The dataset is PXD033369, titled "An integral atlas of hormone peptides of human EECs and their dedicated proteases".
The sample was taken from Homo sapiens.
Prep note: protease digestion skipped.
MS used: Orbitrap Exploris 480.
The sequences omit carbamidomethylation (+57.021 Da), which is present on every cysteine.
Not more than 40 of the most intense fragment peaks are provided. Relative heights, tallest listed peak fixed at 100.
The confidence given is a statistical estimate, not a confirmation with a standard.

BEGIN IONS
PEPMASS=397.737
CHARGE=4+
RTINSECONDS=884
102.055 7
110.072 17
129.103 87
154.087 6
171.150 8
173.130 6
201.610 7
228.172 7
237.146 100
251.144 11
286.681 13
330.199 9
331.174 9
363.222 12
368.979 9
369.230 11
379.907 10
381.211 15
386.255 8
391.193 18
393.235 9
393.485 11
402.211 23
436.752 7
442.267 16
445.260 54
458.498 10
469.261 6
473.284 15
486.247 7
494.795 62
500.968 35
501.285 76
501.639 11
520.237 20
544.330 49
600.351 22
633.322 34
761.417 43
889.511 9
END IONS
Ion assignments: y3 391.193, y4 520.237, y5 633.322, y6 761.417, y6(2+) 381.211, y7 889.511, y7(2+) 445.260, y8(2+) 494.795, y8(3+) 330.199, y9(2+) 544.330, y9(3+) 363.222, y13(3+) 500.968, b3 331.174, b4 402.211, b4(2+) 201.610, b5 501.285, b5(2+) 251.144, b6 600.351, y7-17(2+) 436.752, a5 473.284, precursor-18(4+) 393.235, internal-VK 228.172, imm E 102.055, precursor-18(4+) M+1 393.485
Leading candidate: SSRAVVVKKIETRD - 99%
PTMs: none; Molecular formula: C67H122N22O22; Share of listed intensity explained: 63%; Cleavages seen: 10 of 13; Protein: Keratin, type II cytoskeletal 8 (KRT8, P05787); Position in protein: 457-470; Stretches of unproven order: S2-R3, T12-D14